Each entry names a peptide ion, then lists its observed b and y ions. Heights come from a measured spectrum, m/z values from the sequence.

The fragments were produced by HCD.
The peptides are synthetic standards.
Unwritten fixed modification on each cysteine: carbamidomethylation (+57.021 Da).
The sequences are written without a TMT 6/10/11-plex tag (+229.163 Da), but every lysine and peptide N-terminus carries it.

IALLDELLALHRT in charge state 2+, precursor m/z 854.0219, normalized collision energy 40
414.291[100] "b2";
343.254[90] "b1";
527.375[55] "b3";
884.529[53] "b6";
755.486[47] "b5";
952.557[45] "y8";
997.613[33] "b7";
640.460[23] "b4";
1364.790[22] "y12";
823.515[20] "y7";
413.226[19] "y3";
1181.734[19] "b9";
1110.697[18] "b8";
276.167[17] "y2";
597.347[12] "y5";
1067.584[12] "y9";
1180.668[12] "y10";
526.310[10] "y4";
1293.753[10] "y11";
710.431[7] "y6";
794.493[3] "b12++"

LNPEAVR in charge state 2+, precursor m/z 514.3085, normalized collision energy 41
457.297[100] "b2";
175.119[91] "y1";
683.393[57] "b4";
754.430[45] "b5";
345.224[38] "y3";
343.254[33] "b1";
571.320[29] "y5";
685.363[24] "y6";
274.187[6] "y2";
474.267[2] "y4"

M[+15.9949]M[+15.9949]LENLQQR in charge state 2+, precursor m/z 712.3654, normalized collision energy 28
175.119[100] "y1";
658.363[84] "y5";
377.206[46] "b1";
766.368[31] "b4";
993.495[22] "b6";
787.406[20] "y6";
1121.553[18] "b7";
880.411[16] "b5";
1047.525[16] "y8";
431.236[15] "y3";
303.178[14] "y2";
900.490[14] "y7";
1249.612[14] "b8";
544.320[11] "y4";
524.241[9] "b2"

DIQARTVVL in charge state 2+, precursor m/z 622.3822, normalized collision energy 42
345.197[100] "b1";
586.340[84] "b3";
899.567[66] "y8";
458.281[57] "b2";
407.243[55] "b5++";
657.377[37] "b4";
507.301[32] "b7++";
457.766[30] "b6++";
786.483[30] "y7";
231.170[26] "y2";
556.835[18] "b8++";
658.425[13] "y6";
132.102[8] "y1";
393.745[3] "y7++";
431.286[2] "y4";
1013.594[2] "b7";
813.478[1] "b5";
914.526[1] "b6"

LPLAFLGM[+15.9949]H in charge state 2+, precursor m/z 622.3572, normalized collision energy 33
156.077[100] "y1";
343.254[52] "b1";
624.428[30] "b4";
771.497[29] "b5";
360.134[21] "y3";
941.602[19] "b7";
884.581[13] "b6";
303.112[11] "y2";
473.218[9] "y4";
1088.638[9] "b8";
553.391[8] "b3";
901.460[6] "y8";
620.286[4] "y5";
691.323[2] "y6";
440.307[1] "b2"

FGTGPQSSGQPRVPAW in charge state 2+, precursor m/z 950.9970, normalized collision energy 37
715.373[100] "b12++";
377.239[87] "b1";
373.187[62] "y3";
535.308[61] "b3";
725.409[57] "y6";
1176.585[57] "b10";
592.329[53] "b4";
434.260[51] "b2";
817.441[33] "b6";
1366.686[31] "y13";
276.134[27] "y2";
910.489[27] "y8";
1524.755[27] "y15";
848.952[26] "b15++";
1309.665[24] "y12";
764.907[23] "b13++";
904.473[18] "b7";
1084.553[18] "y10";
997.521[16] "y9";
991.505[15] "b8";
1048.526[14] "b9";
205.097[13] "y1";
472.255[12] "y4";
1467.734[8] "y14";
853.468[7] "y7"

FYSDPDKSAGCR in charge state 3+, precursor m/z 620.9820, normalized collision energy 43
560.293[100] "y8++";
742.361[74] "b4";
454.253[71] "y6++";
377.239[68] "b1";
175.119[50] "y1";
540.302[23] "b2";
627.334[14] "b3";
463.208[12] "y4";
550.240[12] "y5";
392.171[10] "y3";
954.441[8] "b6";
1119.578[7] "y8";
335.150[6] "y2";
511.766[5] "y7++";
907.498[4] "y6";
656.353[3] "b7++";
661.322[3] "y10++";
699.869[3] "b8++";
742.854[3] "y11++";
763.898[2] "b10++";
843.914[2] "b11++";
617.806[1] "y9++";
1022.525[1] "y7"

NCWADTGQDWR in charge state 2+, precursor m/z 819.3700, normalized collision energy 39
361.198[100] "y2";
175.119[23] "y1";
762.353[20] "y6";
876.387[18] "b5";
504.244[17] "b2";
344.213[15] "b1";
690.323[10] "b3";
761.360[7] "b4";
877.380[6] "y7";
1277.542[5] "b9";
948.417[3] "y8";
1034.456[3] "b7";
1134.496[3] "y9";
661.305[2] "y5";
977.435[2] "b6"

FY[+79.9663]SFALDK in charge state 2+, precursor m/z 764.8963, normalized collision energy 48
376.276[100] "y1";
377.239[77] "b1";
620.268[25] "b2";
491.303[22] "y2";
707.300[19] "b3";
854.369[18] "b4";
604.387[15] "y3";
675.424[13] "y4";
925.406[11] "b5";
1153.517[4] "b7";
822.492[3] "y5";
909.524[3] "y6";
1038.490[1] "b6"

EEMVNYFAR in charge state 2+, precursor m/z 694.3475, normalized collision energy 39
175.119[100] "y1";
832.407[95] "b5";
619.296[71] "b3";
718.364[55] "b4";
488.255[52] "b2";
359.213[30] "b1";
995.471[29] "b6";
900.440[23] "y7";
1029.482[23] "y8";
670.331[12] "y5";
246.156[11] "y2";
393.224[11] "y3";
769.399[11] "y6";
556.288[10] "y4"

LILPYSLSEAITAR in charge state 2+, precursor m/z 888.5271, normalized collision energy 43
343.254[100] "b1";
456.338[59] "b2";
569.422[29] "b3";
1207.632[22] "y11";
175.119[21] "y1";
531.325[16] "y5";
1320.716[8] "y12";
246.156[5] "y2";
1433.800[5] "y13";
347.204[4] "y3";
829.539[4] "b5";
916.570[4] "b6";
947.516[4] "y9";
747.400[3] "y7";
860.484[3] "y8";
1110.579[3] "y10";
460.288[2] "y4";
660.367[2] "y6"